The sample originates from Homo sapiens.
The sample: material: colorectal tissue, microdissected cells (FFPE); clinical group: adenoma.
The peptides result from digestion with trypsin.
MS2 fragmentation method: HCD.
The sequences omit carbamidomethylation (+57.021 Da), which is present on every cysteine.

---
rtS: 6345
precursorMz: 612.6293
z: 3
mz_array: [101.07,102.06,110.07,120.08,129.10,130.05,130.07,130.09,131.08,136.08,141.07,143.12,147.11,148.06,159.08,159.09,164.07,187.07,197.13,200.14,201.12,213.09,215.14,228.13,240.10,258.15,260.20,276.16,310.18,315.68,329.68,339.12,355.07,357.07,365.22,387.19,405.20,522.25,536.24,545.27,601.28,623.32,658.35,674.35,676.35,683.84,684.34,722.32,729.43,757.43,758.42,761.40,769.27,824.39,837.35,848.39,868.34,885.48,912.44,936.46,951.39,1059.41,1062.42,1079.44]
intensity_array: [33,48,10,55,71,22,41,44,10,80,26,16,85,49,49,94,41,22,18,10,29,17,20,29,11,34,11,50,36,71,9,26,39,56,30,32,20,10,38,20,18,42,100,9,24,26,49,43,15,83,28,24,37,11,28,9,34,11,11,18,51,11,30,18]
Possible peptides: {"ASERTLVQNDWMEEK": "99%"}
Modifications: none
Intensity explained: 53%
Source protein: ATP-dependent DNA helicase Q5 (RECQL5, O94762)
Taxon: Homo sapiens
Precursor neutral mass: 1834.866 Da
Assigned peaks: 101.07 -> Q immonium, 102.06 -> E immonium, 129.10 -> y1-H2O+, 130.07 -> y2-NH3++, 130.09 -> y1-NH3+, 131.08 -> a2+, 141.07 -> b2-H2O+, 147.11 -> y1+, 159.08 -> b2+, 159.09 -> W immonium, 197.13 -> TL-H2O internal, 200.14 -> VQ-CO internal, 215.14 -> TL internal, 228.13 -> VQ internal, 258.15 -> y2-H2O+, 276.16 -> y2+, 329.68 -> b6++, 387.19 -> y3-H2O+, 405.20 -> y3+, 536.24 -> y4+, 545.27 -> b5+, 658.35 -> b6+, 722.32 -> y5+, 757.43 -> b7+, 837.35 -> y6+, 885.48 -> b8+, 951.39 -> y7+, 1062.42 -> y8-NH3+, 1079.44 -> y8+